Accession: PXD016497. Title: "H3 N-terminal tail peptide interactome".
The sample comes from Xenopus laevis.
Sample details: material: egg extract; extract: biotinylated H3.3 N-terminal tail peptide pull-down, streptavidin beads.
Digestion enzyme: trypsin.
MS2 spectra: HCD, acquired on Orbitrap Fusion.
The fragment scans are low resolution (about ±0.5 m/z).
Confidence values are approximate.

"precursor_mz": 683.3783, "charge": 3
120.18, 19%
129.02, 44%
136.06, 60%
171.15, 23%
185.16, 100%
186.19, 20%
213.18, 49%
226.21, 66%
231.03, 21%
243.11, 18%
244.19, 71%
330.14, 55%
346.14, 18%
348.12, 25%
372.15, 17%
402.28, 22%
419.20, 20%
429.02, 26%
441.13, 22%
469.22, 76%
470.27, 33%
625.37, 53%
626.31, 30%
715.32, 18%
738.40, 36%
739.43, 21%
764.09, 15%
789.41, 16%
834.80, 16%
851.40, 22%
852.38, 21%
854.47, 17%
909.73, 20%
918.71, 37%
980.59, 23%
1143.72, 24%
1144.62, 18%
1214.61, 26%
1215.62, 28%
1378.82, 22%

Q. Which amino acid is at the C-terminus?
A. Lysine, i.e. K.

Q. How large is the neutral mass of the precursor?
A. Result 2047.113 Da; calc: (m/z − 1.00728) × 3.

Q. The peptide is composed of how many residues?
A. Peptide length = 18 residues.

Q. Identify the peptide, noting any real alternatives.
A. VLEESLYAYELLGVPKPK, 90%

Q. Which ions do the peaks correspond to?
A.
244.19 → y2
372.15 → y3
469.22 → y4
625.37 → y6
738.40 → y7
851.40 → y8
980.59 → y9
1143.72 → y10
1214.61 → y11
789.41 → y14++
918.71 → y16++
213.18 → b2
129.02 → y1-H2O
226.21 → y2-H2O
909.73 → y16-H2O++
185.16 → a2
136.06 → Imm-Y
470.27 → y4 isotope
739.43 → y7 isotope
1144.62 → y10 isotope

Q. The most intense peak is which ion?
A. Ion a2 is the peak at m/z 185.16: the first 2 residues (VL), charge 1+, minus CO.

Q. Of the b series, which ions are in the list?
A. b2.

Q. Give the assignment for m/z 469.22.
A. Identity of m/z 469.22: y4 - the last 4 residues (PKPK), charge 1+.

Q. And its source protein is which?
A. Dihydroxyacetone phosphate acyltransferase (gnpat.S, A0A8J0VC43), residues 274 to 291; number of other genes with the same peptide: 2.